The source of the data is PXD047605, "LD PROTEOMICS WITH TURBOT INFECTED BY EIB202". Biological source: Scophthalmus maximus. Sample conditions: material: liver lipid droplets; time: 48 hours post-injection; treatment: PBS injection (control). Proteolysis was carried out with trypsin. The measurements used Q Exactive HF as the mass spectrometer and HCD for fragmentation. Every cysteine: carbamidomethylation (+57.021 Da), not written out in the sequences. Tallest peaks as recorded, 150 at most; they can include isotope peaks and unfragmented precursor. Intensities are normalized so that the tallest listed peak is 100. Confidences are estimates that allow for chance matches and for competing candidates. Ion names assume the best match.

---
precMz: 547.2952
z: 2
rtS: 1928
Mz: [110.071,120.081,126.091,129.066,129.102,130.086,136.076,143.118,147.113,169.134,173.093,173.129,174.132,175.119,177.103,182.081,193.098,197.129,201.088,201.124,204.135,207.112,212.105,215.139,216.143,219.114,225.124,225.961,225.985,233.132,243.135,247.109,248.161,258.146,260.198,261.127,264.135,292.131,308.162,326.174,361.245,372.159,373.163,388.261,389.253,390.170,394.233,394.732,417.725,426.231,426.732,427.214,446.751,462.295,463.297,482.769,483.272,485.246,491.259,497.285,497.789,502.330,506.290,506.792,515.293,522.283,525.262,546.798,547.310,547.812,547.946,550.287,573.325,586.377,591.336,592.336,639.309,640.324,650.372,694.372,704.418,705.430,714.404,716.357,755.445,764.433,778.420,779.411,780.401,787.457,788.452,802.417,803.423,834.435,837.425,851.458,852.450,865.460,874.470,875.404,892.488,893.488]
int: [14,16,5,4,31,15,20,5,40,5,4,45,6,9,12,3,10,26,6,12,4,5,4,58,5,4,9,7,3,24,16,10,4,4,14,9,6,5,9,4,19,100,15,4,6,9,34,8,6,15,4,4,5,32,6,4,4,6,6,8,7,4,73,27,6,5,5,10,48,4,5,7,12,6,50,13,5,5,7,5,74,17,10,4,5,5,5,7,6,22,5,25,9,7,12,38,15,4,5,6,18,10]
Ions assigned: y1 +K at 147.113 | y2 +L at 260.198 | y3 +T at 361.245 | y4 +T at 462.295 | y5 +E at 591.336 | y6 +L at 704.418 | y7 +M(+15.99) at 851.458 | y7++ at 426.231 | y8++ +L at 482.769 | b2 +EL at 243.135 | b3 +M(+15.99) at 390.170 | y1-H2O at 129.102 | y1-NH3 at 130.086 | y5-H2O at 573.325 | y7-CH4SO at 787.457 | y7-NH3 at 834.435 | y7-CH4SO++ at 394.233 | b2-H2O at 225.124 | b3-CH4SO at 326.174 | b3-H2O at 372.159 | b4-H2O at 485.246 | a2 at 215.139 | precursor-CH4SO++ at 515.293 | int LM(+15.99)-CO at 233.132 | int LM(+15.99) at 261.127 | a2 isotope at 216.143 | b3-H2O isotope at 373.163 | y7-CH4SO++ isotope at 394.732 | y7++ isotope at 426.732 | y4 isotope at 463.297 | y8++ isotope at 483.272 | y5 isotope at 592.336
Candidates: {"ELM(+15.99)LETTLK": "near certain"}
Formula: C47H84N10O17S | Theoretical neutral mass: 1092.5737 Da | Mass error: +2.0 ppm | Intensity explained: 50% | Backbone bonds with an ion: 8 of 8 | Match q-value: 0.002 | Neutral mass: 1092.576 Da | Order not shown by the fragments: none